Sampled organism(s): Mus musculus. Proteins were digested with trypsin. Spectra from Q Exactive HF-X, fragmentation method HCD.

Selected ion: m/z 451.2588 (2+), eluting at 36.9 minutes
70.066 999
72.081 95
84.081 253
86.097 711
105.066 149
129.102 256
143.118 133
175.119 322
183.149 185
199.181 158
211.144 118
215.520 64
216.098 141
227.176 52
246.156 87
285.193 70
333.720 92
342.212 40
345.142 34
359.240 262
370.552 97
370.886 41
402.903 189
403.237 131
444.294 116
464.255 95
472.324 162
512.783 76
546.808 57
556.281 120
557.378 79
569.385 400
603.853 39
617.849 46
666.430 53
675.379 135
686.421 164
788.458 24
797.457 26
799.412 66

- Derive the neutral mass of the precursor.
  900.503 Da, from (m/z − 1.00728) × 2.

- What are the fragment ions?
  72.081 imm(V)
86.097 imm(L/I)
175.119 y1
216.098 b2
345.142 b3
444.294 y4
557.378 y5
686.421 y6
797.457 y7-NH3

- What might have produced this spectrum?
  SQELGLVR
Chance of being right: 95%
Not ruled out: none found
Apparently also in the isolation window: GLRNDKDKPLPPLLAR, 4+, precursor 451.52. Ions: y2 246.156, y3 359.240, y4 472.324, b5 556.281, y6 666.430, b7 799.412